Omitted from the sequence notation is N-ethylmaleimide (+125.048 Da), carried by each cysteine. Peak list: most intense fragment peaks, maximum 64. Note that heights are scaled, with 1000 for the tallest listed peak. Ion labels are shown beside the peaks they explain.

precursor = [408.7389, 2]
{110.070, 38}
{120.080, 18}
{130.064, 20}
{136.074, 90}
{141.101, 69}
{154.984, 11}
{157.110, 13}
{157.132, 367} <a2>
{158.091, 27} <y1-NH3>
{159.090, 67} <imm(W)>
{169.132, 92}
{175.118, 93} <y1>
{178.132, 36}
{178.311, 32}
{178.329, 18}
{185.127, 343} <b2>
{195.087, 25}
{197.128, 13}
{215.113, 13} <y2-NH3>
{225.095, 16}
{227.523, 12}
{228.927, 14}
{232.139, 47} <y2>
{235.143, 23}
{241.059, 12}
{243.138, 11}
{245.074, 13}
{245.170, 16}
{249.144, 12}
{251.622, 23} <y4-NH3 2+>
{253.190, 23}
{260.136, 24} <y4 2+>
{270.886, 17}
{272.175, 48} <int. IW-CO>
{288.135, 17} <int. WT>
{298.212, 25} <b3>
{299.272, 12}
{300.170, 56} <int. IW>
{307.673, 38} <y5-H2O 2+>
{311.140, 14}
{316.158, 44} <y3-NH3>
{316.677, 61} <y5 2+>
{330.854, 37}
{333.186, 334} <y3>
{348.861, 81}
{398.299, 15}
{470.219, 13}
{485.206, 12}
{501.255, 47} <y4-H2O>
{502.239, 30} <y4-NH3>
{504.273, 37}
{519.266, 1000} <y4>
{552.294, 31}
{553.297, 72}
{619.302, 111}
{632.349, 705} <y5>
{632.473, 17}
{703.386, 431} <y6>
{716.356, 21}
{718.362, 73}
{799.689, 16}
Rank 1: LAIWTGR
Confidence: confident, 99%
Elemental formula: C38H61N11O9
Backbone bonds with an ion: 6 of 6

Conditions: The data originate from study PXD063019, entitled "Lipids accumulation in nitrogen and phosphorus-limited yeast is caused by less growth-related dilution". Species listed for the study: Yarrowia lipolytica and Rhodotorula toruloides. Conditions of this sample: strain: IFO0880; material: cells; method: label-free data-dependent acquisition, Orbitrap Fusion Lumos. Digestion protease: trypsin. Fragmentation | HCD.